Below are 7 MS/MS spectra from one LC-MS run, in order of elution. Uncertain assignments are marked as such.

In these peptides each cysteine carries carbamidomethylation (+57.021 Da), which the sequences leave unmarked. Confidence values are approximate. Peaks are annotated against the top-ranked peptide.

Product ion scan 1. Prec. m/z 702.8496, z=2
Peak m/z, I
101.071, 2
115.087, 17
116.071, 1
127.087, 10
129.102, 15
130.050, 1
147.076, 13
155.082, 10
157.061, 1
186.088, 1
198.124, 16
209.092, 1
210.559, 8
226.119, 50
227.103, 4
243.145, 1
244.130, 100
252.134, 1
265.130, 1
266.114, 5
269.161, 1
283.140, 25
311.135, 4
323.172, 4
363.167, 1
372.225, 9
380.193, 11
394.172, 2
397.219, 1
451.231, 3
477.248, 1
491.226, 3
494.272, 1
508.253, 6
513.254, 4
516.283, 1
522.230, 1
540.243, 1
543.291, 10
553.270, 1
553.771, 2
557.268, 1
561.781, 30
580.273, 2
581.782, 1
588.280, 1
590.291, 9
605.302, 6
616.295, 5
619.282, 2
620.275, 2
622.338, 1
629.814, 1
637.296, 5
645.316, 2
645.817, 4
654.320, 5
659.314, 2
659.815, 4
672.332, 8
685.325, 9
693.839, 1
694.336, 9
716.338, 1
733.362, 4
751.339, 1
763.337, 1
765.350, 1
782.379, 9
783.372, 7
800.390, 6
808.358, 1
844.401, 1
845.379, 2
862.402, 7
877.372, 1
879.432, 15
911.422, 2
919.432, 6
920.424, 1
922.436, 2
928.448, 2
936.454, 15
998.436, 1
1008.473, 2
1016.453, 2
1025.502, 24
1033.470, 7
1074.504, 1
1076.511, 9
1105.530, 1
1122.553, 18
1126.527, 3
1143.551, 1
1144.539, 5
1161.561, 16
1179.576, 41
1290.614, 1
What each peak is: {"y2": 244.130, "b2": 226.119, "y11": 1179.576, "y10^2": 561.781, "b3": 283.140, "y9": 1025.502, "y10": 1122.553, "a2": 198.124, "b11": 1161.561, "y1": 147.076, "b4": 380.193, "internal GP-CO": 127.087, "y5": 543.291, "internal GP": 155.082, "y3": 372.225, "y7-H2O": 782.379, "parent-NH3^2": 694.336, "y11^2": 590.291, "y6": 672.332, "b8": 862.402, "b10": 1033.470, "b9": 919.432, "y7": 800.390, "b6": 605.302, "b11-NH3": 1144.539, "b3-NH3": 266.114, "internal PPQQEG": 637.296, "y12^2": 654.320, "internal PPQ": 323.172, "y9^2": 513.254, "y2-NH3": 227.103, "b7": 733.362, "internal PPQQ": 451.231, "y8-NH3": 911.422, "internal PPQQE": 580.273, "y8": 928.448, "y9-NH3": 1008.473, "y12-H2O^2": 645.316, "b8-NH3": 845.379, "b10-NH3": 1016.453, "Q immonium": 101.071, "b3-H2O": 265.130, "internal GPP": 252.134, "b7-NH3": 716.338, "y1-NH3": 130.050, "b4-NH3": 363.167, "y11-NH3^2": 581.782, "y10-NH3^2": 553.270, "b6-NH3": 588.280, "internal NK": 243.145, "b2-NH3": 209.092, "internal QG": 186.088, "b11-H2O": 1143.551, "y12-NH3": 1290.614, "y10-NH3": 1105.530, "b12^2": 629.814, "parent-H2O^2": 693.839, "internal GNKP": 397.219, "b5": 477.248, "internal PQQEG": 540.243, "b8-H2O": 844.401}
Best hit: PQGPPQQEGNKPQ (prob. 99%)
Calculated monoisotopic mass: 1403.6793 Da; Precursor error: +3.8 ppm; Protein's organism: Homo sapiens

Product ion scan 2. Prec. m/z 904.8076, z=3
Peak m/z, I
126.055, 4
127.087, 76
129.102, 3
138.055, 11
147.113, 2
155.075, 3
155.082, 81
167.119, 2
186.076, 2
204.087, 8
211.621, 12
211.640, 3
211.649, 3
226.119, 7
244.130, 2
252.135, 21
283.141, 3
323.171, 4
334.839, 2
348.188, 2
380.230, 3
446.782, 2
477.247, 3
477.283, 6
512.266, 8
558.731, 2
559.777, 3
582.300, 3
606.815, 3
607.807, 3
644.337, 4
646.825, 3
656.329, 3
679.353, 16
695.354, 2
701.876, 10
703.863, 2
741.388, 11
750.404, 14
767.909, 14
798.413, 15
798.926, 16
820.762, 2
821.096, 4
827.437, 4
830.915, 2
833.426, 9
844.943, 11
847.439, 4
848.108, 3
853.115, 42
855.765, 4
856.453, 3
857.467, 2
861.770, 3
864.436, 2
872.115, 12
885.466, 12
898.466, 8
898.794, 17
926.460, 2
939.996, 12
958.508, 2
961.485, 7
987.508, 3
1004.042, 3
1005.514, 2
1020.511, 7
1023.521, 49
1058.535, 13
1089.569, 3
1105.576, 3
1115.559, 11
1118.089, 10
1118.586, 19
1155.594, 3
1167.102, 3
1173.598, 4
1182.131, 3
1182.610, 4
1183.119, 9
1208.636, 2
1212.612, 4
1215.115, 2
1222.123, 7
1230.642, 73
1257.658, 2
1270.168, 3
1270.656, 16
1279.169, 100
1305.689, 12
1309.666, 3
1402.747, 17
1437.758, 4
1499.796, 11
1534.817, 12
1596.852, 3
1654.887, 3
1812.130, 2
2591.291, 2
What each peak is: {"y27^2": 1279.169, "b2": 155.082, "a2": 127.087, "y26^2": 1230.642, "y11": 1023.521, "y27^3": 853.115, "b3": 252.135, "b24^2": 1118.586, "y15": 1402.747, "parent-NH3^3": 898.794, "y17^2": 798.926, "y27-NH3^2": 1270.656, "y9": 798.413, "y16^2": 750.404, "b11": 1058.535, "y28^3": 885.466, "y14": 1305.689, "y20^2": 939.996, "b12": 1115.559, "y16": 1499.796, "y8": 741.388, "b18^2": 844.943, "y15^2": 701.876, "y24^2": 1118.089, "b9": 833.426, "b25^2 isotope": 1183.119, "y11^2": 512.266, "parent-H2O^3": 898.466, "y26-NH3^2": 1222.123, "internal PQ": 226.119, "internal PPPGK": 477.283, "b25-H2O^2": 1173.598, "b13": 1212.612, "internal PPQ": 323.171, "y7": 644.337, "b25^2": 1182.610, "y18^2": 827.437, "y26^3 isotope": 821.096, "b5": 477.247, "y21^2": 1004.042, "internal PQGGNK": 582.300, "internal PQG": 283.141, "b14-NH3^2": 646.825, "y17": 1596.852, "y23^2": 1089.569, "b14": 1309.666, "y27-H2O^2": 1270.168, "y1-H2O": 129.102, "b13^2": 606.815, "internal PPGK": 380.230, "y13": 1208.636, "b15-NH3^2": 695.354, "y11-H2O": 1005.514, "y4": 348.188, "b15^2": 703.863, "y1": 147.113, "y26^3": 820.762}
Best hit: GPPPQGGNKPQGPPPPGKPQGPPAQGGSK as its M+1 isotope (prob. 90%)
Calculated monoisotopic mass: 2710.3939 Da; Protein's organism: Homo sapiens

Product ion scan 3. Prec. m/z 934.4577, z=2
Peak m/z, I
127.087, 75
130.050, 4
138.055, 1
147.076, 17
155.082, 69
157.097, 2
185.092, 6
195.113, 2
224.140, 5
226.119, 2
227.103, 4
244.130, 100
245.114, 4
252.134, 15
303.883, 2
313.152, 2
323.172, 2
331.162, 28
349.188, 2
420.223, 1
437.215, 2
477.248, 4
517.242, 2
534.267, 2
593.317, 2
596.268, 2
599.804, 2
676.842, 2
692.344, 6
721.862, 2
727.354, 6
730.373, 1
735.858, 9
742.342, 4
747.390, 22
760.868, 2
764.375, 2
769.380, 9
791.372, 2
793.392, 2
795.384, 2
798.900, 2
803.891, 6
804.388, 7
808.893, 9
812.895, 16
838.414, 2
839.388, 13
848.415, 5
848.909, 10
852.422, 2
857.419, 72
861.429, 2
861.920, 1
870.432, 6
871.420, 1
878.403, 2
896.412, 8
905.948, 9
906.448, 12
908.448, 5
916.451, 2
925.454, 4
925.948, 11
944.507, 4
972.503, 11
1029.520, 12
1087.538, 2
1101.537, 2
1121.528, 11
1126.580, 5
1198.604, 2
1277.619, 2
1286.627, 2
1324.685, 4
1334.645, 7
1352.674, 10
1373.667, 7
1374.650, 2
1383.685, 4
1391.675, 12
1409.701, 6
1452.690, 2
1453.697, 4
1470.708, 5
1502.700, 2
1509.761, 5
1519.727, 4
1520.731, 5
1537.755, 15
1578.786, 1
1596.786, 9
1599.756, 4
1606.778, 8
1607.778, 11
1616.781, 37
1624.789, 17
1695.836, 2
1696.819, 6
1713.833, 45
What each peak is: {"y2": 244.130, "a2": 127.087, "y17^2": 857.419, "b2": 155.082, "y17": 1713.833, "y16": 1616.781, "y3": 331.162, "b8": 747.390, "y1": 147.076, "b17": 1624.789, "b17^2": 812.895, "b3": 252.134, "b16": 1537.755, "y8": 839.388, "b11": 1029.520, "y14": 1391.675, "y18^2 isotope": 906.448, "parent-NH3^2": 925.948, "b17-H2O isotope": 1607.778, "y11": 1121.528, "b10": 972.503, "b14": 1352.674, "y17-NH3^2": 848.909, "a17": 1596.786, "b16^2": 769.380, "y18^2": 905.948, "y16^2": 808.893, "b17-H2O": 1606.778, "y9": 896.412, "y13": 1334.645, "b17-NH3^2": 804.388, "y14-H2O": 1373.667, "internal SP": 185.092, "b17-H2O^2": 803.891, "b15": 1409.701, "y17-NH3": 1696.819, "b12": 1126.580, "a16": 1509.761, "y17-H2O^2": 848.415, "b16-NH3": 1520.731, "a3": 224.140, "y15": 1519.727, "y7": 742.342, "y16-NH3": 1599.756, "b5": 477.248, "a10": 944.507, "y2-NH3": 227.103, "a14": 1324.685, "y1-NH3": 130.050, "parent-H2O^2": 925.454, "internal PPQ": 323.172, "internal PPQ(deam)GQS": 596.268, "y14-NH3": 1374.650, "y12": 1277.619, "b18^2": 861.429, "y9-H2O": 878.403, "internal PP": 195.113, "b14^2": 676.842, "y15-NH3": 1502.700, "internal SP-CO": 157.097, "b6": 534.267, "internal PPQGGR": 593.317, "b16-NH3^2": 760.868, "b4": 349.188, "y3-H2O": 313.152, "b6-NH3": 517.242, "b18-H2O^2": 852.422, "y2-H2O": 226.119, "internal PPQGG": 437.215, "y17-H2O": 1695.836, "internal PPPQ": 420.223}
Best hit: GPPPQGGRPQGPPQ(deam)GQSPQ (prob. 99%)
Calculated monoisotopic mass: 1866.8973 Da; Precursor error: +1.9 ppm; Protein's organism: Homo sapiens

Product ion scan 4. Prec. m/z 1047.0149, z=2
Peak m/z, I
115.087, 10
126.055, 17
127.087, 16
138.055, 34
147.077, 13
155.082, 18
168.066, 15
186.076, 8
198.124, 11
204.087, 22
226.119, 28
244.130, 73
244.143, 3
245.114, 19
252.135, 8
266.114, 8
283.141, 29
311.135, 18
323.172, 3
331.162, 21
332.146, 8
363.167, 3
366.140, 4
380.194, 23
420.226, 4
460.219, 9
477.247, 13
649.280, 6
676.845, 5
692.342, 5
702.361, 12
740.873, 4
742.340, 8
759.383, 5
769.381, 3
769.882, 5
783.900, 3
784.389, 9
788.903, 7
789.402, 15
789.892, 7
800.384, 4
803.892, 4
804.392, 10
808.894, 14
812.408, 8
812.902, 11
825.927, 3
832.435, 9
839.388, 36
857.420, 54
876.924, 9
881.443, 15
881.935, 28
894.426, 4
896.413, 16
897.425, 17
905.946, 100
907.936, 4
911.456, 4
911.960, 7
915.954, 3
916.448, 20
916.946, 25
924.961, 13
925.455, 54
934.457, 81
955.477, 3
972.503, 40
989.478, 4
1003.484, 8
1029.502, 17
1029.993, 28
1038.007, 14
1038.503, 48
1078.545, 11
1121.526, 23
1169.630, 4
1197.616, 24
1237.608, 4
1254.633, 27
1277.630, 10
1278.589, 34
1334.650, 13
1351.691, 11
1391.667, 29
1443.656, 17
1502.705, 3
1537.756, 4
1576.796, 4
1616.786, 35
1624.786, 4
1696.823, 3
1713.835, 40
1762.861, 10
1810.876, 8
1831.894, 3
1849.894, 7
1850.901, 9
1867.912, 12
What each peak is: {"y18^2": 905.946, "y19^2": 934.457, "y2": 244.130, "y17^2": 857.420, "b19^2": 925.455, "parent-NH3^2": 1038.503, "b10": 972.503, "y17": 1713.835, "y8": 839.388, "y16": 1616.786, "b3": 283.141, "y14": 1391.667, "b2": 226.119, "b18^2": 881.935, "b13": 1254.633, "b19-NH3^2": 916.946, "b12": 1197.616, "b4": 380.194, "y11": 1121.526, "y3": 331.162, "b19-H2O^2": 916.448, "internal GP": 155.082, "y18-NH3^2": 897.425, "internal GP-CO": 127.087, "y9": 896.413, "parent-H2O^2": 1038.007, "y16^2": 808.894, "y1": 147.077, "b5": 477.247, "y13": 1334.650, "y19": 1867.912, "b7": 702.361, "a2": 198.124, "b14": 1351.691, "b18": 1762.861, "y12": 1277.630, "b5-NH3": 460.219, "b19 isotope": 1850.901, "b3-NH3": 266.114, "y18": 1810.876, "internal GPP": 252.135, "y7": 742.340, "b16^2": 788.903, "b19": 1849.894, "b8": 759.383, "y20-H2O^2": 989.478, "internal PPPQ": 420.226, "b16": 1576.796, "y16-NH3^2": 800.384, "b13-NH3": 1237.608, "internal PPQ": 323.172, "b19-H2O": 1831.894, "b4-NH3": 363.167, "y15-NH3": 1502.705, "b10-NH3": 955.477}
Best hit: PQGPPPQGGRPQGPPQGQ(deam)SPQ (prob. 90%); PQGPPPQGGRPQGPPQ(deam)GQSPQ (prob. 5%)
These differ only in where the modification sits.
Calculated monoisotopic mass: 2092.0086 Da; Precursor error: +3.2 ppm; Protein's organism: Homo sapiens

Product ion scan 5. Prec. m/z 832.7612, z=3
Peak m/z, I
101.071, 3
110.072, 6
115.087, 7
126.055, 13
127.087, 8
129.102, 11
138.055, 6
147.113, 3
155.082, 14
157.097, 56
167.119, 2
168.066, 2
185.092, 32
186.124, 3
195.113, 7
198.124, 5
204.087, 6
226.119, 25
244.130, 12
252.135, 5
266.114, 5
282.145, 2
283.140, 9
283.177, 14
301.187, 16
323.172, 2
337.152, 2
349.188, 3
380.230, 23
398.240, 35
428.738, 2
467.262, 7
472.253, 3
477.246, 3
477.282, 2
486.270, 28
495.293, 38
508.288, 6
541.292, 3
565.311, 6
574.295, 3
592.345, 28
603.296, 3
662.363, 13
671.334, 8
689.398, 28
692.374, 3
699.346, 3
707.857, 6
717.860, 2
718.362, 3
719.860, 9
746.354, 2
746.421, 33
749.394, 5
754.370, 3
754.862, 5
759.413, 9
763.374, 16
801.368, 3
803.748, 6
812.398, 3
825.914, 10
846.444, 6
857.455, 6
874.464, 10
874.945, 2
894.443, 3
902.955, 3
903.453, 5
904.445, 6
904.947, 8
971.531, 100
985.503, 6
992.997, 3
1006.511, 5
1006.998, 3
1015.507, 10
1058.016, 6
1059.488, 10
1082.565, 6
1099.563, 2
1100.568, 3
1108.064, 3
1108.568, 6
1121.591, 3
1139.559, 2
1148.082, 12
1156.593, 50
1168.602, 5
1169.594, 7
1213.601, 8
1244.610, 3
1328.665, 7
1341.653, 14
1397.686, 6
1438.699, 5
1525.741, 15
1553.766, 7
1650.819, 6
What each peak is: {"y10": 971.531, "a2": 157.097, "y24^2": 1156.593, "y5": 495.293, "y4": 398.240, "y8": 746.421, "b2": 185.092, "y6": 592.345, "y7": 689.398, "y10^2": 486.270, "internal PQ": 226.119, "y4-H2O": 380.230, "y3": 301.187, "b16^2": 763.374, "b16": 1525.741, "y3-H2O": 283.177, "internal PG": 155.082, "y24-NH3^2": 1148.082, "y1-H2O": 129.102, "y21^2": 1015.507, "y17^2": 825.914, "internal PQG": 283.140, "b19^2 isotope": 904.947, "internal PG-CO": 127.087, "y16": 1553.766, "internal PP": 195.113, "b5": 467.262, "y14": 1328.665, "internal PGKPQ": 508.288, "y23^2 isotope": 1108.568, "b19^2": 904.445, "y9-NH3": 857.455, "internal PGKPQG": 565.311, "b9": 846.444, "b15": 1397.686, "y11-NH3": 1082.565, "y25^3": 803.748, "y17": 1650.819, "internal PPG": 252.135, "y19^2 isotope": 903.453, "b12": 1168.602, "internal PQ-CO": 198.124, "b8": 749.394, "b16-NH3^2": 754.862, "y1": 147.113, "b16-H2O^2": 754.370, "y19^2": 902.955, "internal PQGPP": 477.246, "b10^2": 472.253, "b15^2": 699.346, "Q immonium": 101.071, "y23^2": 1108.064, "y2-H2O": 186.124, "y19-NH3^2": 894.443, "y21-NH3^2": 1006.998, "internal GPPP": 349.188, "b7": 692.374, "internal PQGPPP": 574.295, "y23-NH3^2": 1099.563, "internal PPGKP": 477.282, "internal PP-CO": 167.119, "b3": 282.145, "internal PPQ": 323.172}
Best hit: SPPGKPQGPPPQGGN(deam)QPQGPPPPPGK (prob. 75%); SPPGKPQGPPPQ(deam)GGNQPQGPPPPPGK (prob. 20%); SPPGKPQGPPPQGGNQ(deam)PQGPPPPPGK (prob. 5%)
These differ only in where the modification sits.

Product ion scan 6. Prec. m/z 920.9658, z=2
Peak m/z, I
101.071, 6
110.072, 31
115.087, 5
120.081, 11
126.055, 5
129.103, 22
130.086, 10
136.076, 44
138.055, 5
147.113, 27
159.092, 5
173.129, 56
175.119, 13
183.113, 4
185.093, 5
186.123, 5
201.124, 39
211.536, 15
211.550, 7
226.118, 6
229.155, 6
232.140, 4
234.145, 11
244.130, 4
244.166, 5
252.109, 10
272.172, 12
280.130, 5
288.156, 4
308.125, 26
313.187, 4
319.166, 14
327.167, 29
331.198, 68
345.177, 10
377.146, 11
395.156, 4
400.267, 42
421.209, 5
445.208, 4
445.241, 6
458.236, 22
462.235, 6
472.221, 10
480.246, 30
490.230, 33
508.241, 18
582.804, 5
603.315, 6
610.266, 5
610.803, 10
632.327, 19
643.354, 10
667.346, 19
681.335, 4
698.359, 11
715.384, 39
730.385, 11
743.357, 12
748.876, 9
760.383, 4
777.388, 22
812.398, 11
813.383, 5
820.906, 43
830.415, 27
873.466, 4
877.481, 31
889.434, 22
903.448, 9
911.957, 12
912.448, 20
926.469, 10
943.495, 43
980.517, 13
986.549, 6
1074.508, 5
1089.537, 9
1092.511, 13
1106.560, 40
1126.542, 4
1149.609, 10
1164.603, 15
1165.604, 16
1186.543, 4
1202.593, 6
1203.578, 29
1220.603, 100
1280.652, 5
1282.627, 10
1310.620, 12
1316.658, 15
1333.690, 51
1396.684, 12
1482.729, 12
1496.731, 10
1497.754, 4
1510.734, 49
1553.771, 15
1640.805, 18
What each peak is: {"y10": 1220.603, "y3": 331.198, "a2": 173.129, "y11": 1333.690, "b13": 1510.734, "Y immonium": 136.076, "y8": 943.495, "y14^2": 820.906, "y9": 1106.560, "y6": 715.384, "b2": 201.124, "b5-H2O": 490.230, "a5": 480.246, "b4-H2O": 327.167, "y10-NH3": 1203.578, "y1": 147.113, "y7": 830.415, "internal SGY": 308.125, "y1-H2O": 129.103, "y13^2": 777.388, "parent-NH3^2": 912.448, "y11^2": 667.346, "y14": 1640.805, "b5": 508.241, "y13": 1553.771, "y11-NH3": 1316.658, "a13": 1482.729, "parent-H2O^2": 911.957, "b12": 1396.684, "y7-H2O": 812.398, "y6-NH3": 698.359, "y2": 234.145, "y10^2": 610.803, "y8-NH3": 926.469, "b4": 345.177, "y1-NH3": 130.086, "y9-NH3": 1089.537, "y12^2": 748.876, "b6-H2O": 603.315, "y4": 445.241, "y10-H2O": 1202.593, "y7-NH3": 813.383, "internal LSGY": 421.209, "internal PS": 185.093, "b3": 288.156, "b10": 1126.542, "b2-H2O": 183.113, "y3-H2O": 313.187}
Best hit: SLSGYINYLDRNNPSK (prob. 99%)
Calculated monoisotopic mass: 1839.9115 Da; Precursor error: +3.0 ppm; Protein's organism: Homo sapiens

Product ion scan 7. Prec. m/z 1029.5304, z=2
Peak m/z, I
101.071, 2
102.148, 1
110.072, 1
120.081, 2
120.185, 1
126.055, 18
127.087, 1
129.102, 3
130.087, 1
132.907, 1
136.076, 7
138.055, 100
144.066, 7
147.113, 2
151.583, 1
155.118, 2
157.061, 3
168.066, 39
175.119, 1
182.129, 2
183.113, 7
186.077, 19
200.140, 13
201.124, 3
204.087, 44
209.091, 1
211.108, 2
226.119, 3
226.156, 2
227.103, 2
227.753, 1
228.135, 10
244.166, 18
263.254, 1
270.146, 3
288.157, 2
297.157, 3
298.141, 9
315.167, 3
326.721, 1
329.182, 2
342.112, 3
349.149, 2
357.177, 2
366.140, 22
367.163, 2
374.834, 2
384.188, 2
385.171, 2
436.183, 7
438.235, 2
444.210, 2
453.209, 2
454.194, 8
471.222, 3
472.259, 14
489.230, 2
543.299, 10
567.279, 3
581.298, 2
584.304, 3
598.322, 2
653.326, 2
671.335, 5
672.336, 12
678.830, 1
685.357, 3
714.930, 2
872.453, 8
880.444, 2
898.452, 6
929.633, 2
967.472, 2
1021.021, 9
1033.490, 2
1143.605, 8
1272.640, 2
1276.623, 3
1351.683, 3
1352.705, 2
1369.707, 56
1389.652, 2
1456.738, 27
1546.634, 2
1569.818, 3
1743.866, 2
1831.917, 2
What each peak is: {"y13": 1369.707, "y14": 1456.738, "y2": 244.166, "y4": 472.259, "a2": 200.140, "y6": 672.336, "y5": 543.299, "b2": 228.135, "b3-NH3": 298.141, "parent-NH3^2": 1021.021, "y8": 872.453, "y11": 1143.605, "b7-H2O": 671.335, "y1-H2O": 129.102, "y13^2": 685.357, "y15": 1569.818, "b3-H2O": 297.157, "internal SSL-H2O": 270.146, "b6-H2O": 584.304, "b5-H2O": 471.222, "b3": 315.167, "y13-H2O": 1351.683, "a1": 101.071, "b4-H2O": 384.188, "b4-NH3": 385.171, "internal SSL": 288.157, "y17": 1743.866, "y1": 147.113, "y2-H2O": 226.156, "y12": 1272.640, "b5": 489.230, "b2-NH3": 211.108, "y1-NH3": 130.087}
Best hit: QVSSSLSPEGTLTVEAPMPK (prob. 99%)
Calculated monoisotopic mass: 2057.0351 Da; Precursor error: +5.4 ppm; Protein's organism: Homo sapiens

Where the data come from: Sample organism: Homo sapiens. The sample: material: stimulated saliva; extract: LysC and trypsin digest; method: nano-LC C18 reversed phase, Q Exactive HF, top12 DDA HCD. The data were collected using HCD fragmentation.